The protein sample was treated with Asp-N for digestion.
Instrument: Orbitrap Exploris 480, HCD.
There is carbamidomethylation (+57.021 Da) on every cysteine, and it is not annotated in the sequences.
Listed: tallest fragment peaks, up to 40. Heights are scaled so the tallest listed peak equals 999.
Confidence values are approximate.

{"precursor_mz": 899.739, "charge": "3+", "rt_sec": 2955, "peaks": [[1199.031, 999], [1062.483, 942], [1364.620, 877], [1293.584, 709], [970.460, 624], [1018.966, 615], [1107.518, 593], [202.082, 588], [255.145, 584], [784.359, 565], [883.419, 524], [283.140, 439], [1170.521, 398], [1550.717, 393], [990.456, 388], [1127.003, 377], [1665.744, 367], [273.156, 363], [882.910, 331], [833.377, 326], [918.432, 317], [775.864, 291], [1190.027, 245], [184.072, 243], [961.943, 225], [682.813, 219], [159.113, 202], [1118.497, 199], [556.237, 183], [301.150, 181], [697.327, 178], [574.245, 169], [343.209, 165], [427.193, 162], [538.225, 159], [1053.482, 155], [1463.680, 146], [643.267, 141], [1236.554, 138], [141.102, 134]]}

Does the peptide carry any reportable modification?
None.

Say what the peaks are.
y26 2+ (1199.031); y23 2+ (1062.483); y14 (1364.620); y13 (1293.584); y10 (970.460); y22 2+ (1018.966); y11 (1107.518); b3 (202.082); y8 (784.359); y9 (883.419); b4-H2O (283.140); y25 2+ (1170.521); y16 (1550.717); y21 2+ (990.456); y24 2+ (1127.003); y17 (1665.744); a4 (273.156); y18 2+ (882.910); y17 2+ (833.377); y19 2+ (918.432); y16 2+ (775.864); y26-H2O 2+ (1190.027); b3-H2O (184.072); y20 2+ (961.943); y14 2+ (682.813); y24-NH3 2+ (1118.497); b7-H2O (556.237); b4 (301.150); y7 (697.327); b7 (574.245); b6-H2O (427.193); y23-H2O 2+ (1053.482); y15 (1463.680); b8-H2O (643.267); y12 (1236.554)

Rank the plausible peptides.
GGSVGSESGGSAVDSVAGEHSVSGRSSAYG
Conf.: 99%